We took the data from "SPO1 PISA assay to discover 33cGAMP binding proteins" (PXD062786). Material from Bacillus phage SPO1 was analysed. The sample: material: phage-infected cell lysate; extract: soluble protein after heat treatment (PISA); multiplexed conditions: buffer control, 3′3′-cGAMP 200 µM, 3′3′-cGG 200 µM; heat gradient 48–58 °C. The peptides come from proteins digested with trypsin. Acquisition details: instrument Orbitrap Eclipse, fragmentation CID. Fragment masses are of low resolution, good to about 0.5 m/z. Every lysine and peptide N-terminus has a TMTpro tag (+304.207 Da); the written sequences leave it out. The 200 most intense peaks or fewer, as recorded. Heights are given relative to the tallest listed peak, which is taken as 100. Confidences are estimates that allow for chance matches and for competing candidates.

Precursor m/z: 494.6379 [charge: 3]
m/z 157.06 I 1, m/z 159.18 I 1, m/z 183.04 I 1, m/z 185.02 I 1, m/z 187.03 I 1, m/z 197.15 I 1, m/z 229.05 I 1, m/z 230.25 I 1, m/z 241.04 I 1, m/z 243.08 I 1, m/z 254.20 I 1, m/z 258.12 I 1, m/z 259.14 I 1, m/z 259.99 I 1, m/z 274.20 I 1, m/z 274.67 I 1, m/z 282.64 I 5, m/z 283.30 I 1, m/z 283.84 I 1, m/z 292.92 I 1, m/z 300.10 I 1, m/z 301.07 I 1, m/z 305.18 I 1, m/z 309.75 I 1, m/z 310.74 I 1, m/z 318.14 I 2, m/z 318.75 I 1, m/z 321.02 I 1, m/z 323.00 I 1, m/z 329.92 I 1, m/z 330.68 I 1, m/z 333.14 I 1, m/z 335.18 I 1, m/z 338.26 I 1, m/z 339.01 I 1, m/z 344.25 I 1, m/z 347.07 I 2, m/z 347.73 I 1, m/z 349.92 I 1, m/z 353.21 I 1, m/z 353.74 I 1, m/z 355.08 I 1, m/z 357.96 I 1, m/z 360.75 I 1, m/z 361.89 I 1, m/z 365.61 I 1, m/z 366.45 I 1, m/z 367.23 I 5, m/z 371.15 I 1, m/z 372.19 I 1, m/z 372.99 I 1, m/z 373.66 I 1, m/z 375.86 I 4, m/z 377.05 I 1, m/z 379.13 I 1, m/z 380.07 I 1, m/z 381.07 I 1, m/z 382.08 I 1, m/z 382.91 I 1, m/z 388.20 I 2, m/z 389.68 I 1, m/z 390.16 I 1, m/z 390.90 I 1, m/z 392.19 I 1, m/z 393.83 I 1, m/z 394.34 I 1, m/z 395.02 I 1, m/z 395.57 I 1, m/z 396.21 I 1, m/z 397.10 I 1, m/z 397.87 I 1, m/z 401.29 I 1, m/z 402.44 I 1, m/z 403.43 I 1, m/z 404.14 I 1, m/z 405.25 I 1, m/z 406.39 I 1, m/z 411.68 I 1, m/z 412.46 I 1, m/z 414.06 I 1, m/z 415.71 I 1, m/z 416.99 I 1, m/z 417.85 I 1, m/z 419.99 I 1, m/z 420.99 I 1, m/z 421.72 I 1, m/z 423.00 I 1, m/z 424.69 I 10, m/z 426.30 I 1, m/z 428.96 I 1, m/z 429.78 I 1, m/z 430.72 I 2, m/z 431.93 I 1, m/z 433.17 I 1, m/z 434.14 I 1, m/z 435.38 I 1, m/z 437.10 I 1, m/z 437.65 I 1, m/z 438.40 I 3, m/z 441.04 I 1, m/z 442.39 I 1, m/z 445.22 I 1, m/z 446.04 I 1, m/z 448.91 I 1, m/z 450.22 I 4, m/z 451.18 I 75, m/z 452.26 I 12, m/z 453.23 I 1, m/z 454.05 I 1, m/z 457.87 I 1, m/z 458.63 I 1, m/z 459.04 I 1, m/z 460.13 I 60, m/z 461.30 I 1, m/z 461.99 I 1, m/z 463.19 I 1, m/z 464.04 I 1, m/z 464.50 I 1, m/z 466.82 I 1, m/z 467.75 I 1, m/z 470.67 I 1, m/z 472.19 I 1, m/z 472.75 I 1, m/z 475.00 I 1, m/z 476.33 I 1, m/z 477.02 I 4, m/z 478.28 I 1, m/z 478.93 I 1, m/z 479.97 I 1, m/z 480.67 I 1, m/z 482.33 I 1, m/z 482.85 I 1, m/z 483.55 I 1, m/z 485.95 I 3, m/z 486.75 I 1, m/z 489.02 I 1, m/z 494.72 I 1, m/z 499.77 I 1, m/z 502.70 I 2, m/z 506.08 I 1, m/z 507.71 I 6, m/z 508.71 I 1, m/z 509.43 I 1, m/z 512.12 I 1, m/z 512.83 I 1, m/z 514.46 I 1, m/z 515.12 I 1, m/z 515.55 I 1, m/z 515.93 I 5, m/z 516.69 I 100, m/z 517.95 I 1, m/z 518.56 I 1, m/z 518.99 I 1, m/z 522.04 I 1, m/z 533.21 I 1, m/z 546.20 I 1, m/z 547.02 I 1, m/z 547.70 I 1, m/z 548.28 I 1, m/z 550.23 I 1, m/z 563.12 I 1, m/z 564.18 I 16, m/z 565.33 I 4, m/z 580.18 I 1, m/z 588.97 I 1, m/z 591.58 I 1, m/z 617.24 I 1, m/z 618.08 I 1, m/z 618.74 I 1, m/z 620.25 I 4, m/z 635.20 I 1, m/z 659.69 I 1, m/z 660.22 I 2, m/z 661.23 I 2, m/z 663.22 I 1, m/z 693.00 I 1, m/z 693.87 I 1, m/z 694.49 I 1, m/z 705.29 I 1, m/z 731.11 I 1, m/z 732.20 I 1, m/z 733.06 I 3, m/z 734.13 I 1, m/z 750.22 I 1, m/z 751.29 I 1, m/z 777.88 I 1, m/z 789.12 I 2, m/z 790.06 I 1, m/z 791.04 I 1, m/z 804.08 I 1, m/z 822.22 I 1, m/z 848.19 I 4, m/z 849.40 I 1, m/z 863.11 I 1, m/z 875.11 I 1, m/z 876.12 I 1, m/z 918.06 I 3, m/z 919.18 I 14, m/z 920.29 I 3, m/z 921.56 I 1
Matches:
  ELLEELK - leaning
Neutral mass: 1480.892 Da
Annotated peaks: 451.18 (y1), 564.18 (y2), 282.64 (y2++), 460.13 (b5++), 516.69 (b6++), 452.26 (y1 13C), 565.33 (y2 13C)